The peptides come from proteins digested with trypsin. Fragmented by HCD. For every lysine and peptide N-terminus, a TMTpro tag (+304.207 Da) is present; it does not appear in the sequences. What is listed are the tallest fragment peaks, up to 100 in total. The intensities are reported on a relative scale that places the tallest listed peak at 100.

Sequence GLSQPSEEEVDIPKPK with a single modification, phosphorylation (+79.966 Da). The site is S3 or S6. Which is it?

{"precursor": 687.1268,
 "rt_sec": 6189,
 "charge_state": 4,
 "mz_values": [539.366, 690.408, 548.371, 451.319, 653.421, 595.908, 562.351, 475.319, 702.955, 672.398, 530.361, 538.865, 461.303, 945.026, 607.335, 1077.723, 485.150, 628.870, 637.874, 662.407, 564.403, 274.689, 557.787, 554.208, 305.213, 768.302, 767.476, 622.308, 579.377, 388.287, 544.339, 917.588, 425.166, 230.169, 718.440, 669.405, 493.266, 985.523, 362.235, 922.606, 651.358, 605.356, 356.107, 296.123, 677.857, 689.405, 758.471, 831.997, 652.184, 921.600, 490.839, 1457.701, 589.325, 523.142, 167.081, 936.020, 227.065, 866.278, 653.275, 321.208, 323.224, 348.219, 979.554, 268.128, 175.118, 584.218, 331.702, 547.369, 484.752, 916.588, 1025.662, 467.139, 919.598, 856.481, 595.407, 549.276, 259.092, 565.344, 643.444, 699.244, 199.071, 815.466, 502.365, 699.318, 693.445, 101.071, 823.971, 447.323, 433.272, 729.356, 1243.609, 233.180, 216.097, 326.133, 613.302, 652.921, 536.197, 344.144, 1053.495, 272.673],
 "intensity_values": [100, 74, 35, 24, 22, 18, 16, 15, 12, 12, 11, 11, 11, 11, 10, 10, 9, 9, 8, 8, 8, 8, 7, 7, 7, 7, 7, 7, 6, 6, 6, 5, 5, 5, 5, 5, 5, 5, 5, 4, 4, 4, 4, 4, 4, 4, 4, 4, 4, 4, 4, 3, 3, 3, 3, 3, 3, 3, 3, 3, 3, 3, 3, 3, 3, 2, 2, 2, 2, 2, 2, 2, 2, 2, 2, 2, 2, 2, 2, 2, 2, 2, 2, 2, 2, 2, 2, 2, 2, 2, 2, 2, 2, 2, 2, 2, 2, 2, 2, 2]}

S6 accounts for b3 at 562.351 and b4 at 690.408, which S3 cannot do. The position is S6, as in GLSQPS[Phospho]EEEVDIPKPK.

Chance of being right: 0.99
Peaks accounted for:
451.32 y1 +K
548.37 y2 +P
274.69 y2 2+
490.84 y3 2+ +K
1077.72 y4 +P
539.37 y4 2+
595.91 y5 2+ +I
653.42 y6 2+ +D
702.96 y7 2+ +V
767.48 y8 2+ +E
832.00 y9 2+ +E
362.24 b1 +G
475.32 b2 +L
562.35 b3 +S
690.41 b4 +Q
530.36 y2-H2O
758.47 y8-H2O 2+
979.55 y12-H3PO4 2+
544.34 b3-H2O
672.40 b4-H2O
856.48 b6-H3PO4
985.52 b7-H3PO4
1243.61 b9-H3PO4
1457.70 b11-H3PO4
447.32 a2
216.10 int. SQ
259.09 int. EE
326.13 int. EVD-H2O
344.14 int. EVD
523.14 int. PS[Phospho]EE
643.44 int. IPK
652.18 int. PS[Phospho]EEE
101.07 immonium Q
305.21 tag ion